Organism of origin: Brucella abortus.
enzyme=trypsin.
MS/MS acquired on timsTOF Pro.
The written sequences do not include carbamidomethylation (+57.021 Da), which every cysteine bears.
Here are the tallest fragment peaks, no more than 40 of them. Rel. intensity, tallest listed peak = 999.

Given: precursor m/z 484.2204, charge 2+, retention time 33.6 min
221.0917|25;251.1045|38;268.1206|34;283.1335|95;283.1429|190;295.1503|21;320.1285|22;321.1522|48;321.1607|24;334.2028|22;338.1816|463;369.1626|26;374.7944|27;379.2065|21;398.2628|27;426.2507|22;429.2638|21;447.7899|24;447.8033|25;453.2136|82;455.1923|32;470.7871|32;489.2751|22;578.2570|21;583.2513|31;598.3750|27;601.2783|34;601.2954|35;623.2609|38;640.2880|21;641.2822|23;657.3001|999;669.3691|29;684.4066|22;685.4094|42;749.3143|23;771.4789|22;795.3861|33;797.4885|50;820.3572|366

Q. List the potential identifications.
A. FYGFDYR
Assignment confidence: 0.95
Alternative assignments: none in contention

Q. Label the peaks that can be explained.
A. 338.18 y2 | 453.21 y3 | 657.30 y5 | 820.36 y6 | 321.15 y2-NH3 | 583.25 y4-NH3 | 283.14 a2 | 221.09 internal YG